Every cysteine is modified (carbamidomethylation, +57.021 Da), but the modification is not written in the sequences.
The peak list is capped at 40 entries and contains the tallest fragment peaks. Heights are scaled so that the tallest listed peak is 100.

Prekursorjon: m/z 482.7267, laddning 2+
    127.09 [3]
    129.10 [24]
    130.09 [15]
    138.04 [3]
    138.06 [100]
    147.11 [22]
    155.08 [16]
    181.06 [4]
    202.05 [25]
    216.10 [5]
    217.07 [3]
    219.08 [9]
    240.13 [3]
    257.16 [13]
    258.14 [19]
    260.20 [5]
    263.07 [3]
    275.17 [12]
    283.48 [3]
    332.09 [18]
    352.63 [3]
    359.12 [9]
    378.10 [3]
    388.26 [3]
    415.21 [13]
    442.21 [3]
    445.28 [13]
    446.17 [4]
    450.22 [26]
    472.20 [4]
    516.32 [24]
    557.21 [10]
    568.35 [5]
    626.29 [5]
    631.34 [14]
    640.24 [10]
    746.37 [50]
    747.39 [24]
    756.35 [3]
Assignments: 147.11 [y1 +K] | 275.17 [y2 +Q] | 388.26 [y3 +L] | 445.28 [y4 +G] | 516.32 [y5 +A] | 631.34 [y6 +D] | 746.37 [y7 +D] | 219.08 [b2 +AM(ox)] | 129.10 [y1-H2O] | 130.09 [y1-NH3] | 257.16 [y2-H2O] | 258.14 [y2-NH3] | 155.08 [b2-CH4SO] | 626.29 [b7-CH4SO] | 359.12 [DDAG internal] | 378.10 [M(ox)DD internal]
Top candidate: AM(ox)DDAGLQK 0.99
Elemental formula: C38H65N11O16S
Calculated monoisotopic mass: 963.4331 Da
Matched intensity: 47%
Bonds covered: 7 of 8
Precursor neutral mass: 963.439 Da

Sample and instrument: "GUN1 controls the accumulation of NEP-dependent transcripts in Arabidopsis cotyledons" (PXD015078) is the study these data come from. organism=Arabidopsis thaliana. Experimental condition: strain: Col-0; genotype: wild type; material: seedlings (cotyledons); treatment: lincomycin; time: 6 days after sowing; extract: soluble protein fraction. Digestion protease: trypsin. The instrument in this experiment was Q Exactive.